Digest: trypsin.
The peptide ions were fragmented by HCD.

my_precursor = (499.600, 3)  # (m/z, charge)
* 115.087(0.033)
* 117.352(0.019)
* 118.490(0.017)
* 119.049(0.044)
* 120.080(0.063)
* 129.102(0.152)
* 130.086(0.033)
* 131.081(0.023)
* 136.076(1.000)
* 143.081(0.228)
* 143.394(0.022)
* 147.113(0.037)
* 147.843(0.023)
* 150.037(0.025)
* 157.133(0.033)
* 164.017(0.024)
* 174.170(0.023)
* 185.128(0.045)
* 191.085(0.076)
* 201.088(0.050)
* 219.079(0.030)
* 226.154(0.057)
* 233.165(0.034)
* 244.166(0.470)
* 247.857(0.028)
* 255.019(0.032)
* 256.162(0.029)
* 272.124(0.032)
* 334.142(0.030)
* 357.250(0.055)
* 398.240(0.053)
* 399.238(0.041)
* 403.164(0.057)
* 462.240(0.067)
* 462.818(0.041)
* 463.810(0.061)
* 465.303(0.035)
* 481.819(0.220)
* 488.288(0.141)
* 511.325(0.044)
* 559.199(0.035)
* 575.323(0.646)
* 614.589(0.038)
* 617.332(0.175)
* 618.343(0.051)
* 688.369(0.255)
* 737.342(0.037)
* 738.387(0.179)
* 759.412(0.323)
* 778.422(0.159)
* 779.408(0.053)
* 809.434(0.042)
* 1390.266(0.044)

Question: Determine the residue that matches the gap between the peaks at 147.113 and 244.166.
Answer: Taking the difference yields 97.053, in agreement with proline (P), residue mass 97.053.

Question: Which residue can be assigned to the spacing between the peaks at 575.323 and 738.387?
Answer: The residue matching the gap of 163.064 is tyrosine (Y), residue mass 163.063.

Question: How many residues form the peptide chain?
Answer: 13 residues in total.

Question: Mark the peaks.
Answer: y1 147.113, y2 244.166, y3 357.250, y4 488.288, y5 617.332, y6 688.369, y7 759.412, b4 462.240, b5 575.323, b6 738.387, b7 809.434, y1-18 129.102, y1-17 130.086, y2-18 226.154, b4-64 398.240, b5-64 511.325, internal AA-28 115.087, internal AA 143.081, internal AE 201.088, internal AAE 272.124, internal SVM[+15.9949] 334.142, internal AAEM 403.164, immonium Y 136.076

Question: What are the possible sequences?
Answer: KSVM[+15.9949]LYAAEMIPK - near certain, 99%

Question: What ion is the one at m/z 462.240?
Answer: The peak at m/z 462.240 is assigned to b4, which represents the first 4 residues (KSVM), charge 1+.

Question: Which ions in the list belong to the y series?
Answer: y1, y2, y3, y4, y5, y6 and y7.

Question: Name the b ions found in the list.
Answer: b4, b5, b6 and b7.